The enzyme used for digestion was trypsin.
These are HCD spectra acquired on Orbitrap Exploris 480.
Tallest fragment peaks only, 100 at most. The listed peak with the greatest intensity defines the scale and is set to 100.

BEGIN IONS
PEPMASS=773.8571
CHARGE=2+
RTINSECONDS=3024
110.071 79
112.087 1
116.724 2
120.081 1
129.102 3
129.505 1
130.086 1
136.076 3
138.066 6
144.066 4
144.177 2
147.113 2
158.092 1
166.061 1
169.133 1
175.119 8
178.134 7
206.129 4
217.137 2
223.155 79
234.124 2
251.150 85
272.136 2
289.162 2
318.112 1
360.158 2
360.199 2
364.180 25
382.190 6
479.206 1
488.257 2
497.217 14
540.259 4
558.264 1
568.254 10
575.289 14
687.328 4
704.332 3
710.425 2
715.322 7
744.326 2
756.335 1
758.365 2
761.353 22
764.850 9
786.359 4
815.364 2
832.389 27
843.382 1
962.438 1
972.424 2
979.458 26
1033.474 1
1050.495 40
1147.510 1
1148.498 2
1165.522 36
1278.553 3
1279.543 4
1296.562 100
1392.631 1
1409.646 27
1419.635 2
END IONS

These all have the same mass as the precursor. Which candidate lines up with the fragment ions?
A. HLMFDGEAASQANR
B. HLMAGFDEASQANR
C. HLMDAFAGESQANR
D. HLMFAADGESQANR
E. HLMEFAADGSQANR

Choice C, HLMDAFAGESQANR.

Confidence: very strong, 99%
Peak identities:
110.071	imm H
112.087	imm R-NH3
120.081	imm F
158.092	y(1)-NH3
175.119	y(1)
223.155	a(2)
251.150	b(2)
272.136	y(2)-NH3
289.162	y(2)
318.112	internal MDA
360.158	internal LMD
360.199	y(3)
364.180	b(3)-H2O
382.190	b(3)
479.206	b(4)-H2O
488.257	y(4)
497.217	b(4)
540.259	a(5)
558.264	y(5)-NH3
568.254	b(5)
575.289	y(5)
687.328	a(6)
704.332	y(6)
715.322	b(6)
744.326	y(7)-NH3
758.365	a(7)
761.353	y(7)
764.850	prec-H2O^2
786.359	b(7)
815.364	y(8)-NH3
832.389	y(8)
843.382	b(8)
962.438	y(9)-NH3
972.424	b(9)
979.458	y(9)
1033.474	y(10)-NH3
1050.495	y(10)
1147.510	y(11)-H2O
1148.498	y(11)-NH3
1165.522	y(11)
1278.553	y(12)-H2O
1279.543	y(12)-NH3
1296.562	y(12)
1392.631	y(13)-NH3
1409.646	y(13)